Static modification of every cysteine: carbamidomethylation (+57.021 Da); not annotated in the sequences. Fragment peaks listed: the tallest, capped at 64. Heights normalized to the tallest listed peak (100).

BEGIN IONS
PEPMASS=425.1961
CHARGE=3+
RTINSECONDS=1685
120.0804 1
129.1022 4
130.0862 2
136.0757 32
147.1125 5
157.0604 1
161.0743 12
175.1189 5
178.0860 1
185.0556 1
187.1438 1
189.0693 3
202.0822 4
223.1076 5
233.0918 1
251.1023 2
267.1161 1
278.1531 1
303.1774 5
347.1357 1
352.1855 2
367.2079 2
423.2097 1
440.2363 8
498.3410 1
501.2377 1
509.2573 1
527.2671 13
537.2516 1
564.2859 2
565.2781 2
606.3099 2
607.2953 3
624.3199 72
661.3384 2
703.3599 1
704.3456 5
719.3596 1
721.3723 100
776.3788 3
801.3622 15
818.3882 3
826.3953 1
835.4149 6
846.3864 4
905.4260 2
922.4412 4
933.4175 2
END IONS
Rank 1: GMYSNPPSHGAR, near certain
Theoretical neutral mass: 1272.5670 Da
Error: -0.4 ppm
Share of listed intensity explained: 84%
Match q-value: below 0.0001
Source protein: aspartate transaminase (g.39573, A0A1B6EL05)
Location: 70-81
Precursor neutral mass: 1272.566 Da
Order not fixed by the main ion series: G1-M2, G10-A11
Marked peaks:
m/z 721.37: y7
m/z 624.32: y6
m/z 136.08: immonium Y
m/z 527.27: y5
m/z 161.07: a2
m/z 440.24: y4
m/z 835.41: y8
m/z 704.35: y7-NH3
m/z 175.12: y1
m/z 223.11: internal YS-CO
m/z 303.18: y3
m/z 922.44: y9
m/z 202.08: internal SN
m/z 607.30: y6-NH3
m/z 818.39: y8-NH3
m/z 189.07: b2
m/z 905.43: y9-NH3
m/z 251.10: internal YS
m/z 352.19: y7-H2O++
m/z 606.31: y6-H2O
m/z 703.36: y7-H2O
m/z 233.09: internal YS-H2O
m/z 423.21: y4-NH3
m/z 509.26: y5-H2O

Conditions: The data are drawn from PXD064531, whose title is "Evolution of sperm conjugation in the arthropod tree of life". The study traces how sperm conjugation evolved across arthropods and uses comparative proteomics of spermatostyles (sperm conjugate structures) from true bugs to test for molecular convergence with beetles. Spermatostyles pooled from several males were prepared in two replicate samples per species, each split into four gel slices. Sample details: organism: Cuerna striata; material: spermatostyles (pooled from several males); extract: SDS-PAGE gel slice, in-gel tryptic digest; fraction: gel slice 3. Proteins were proteolysed with trypsin. For these measurements the instrument was Orbitrap Fusion Lumos.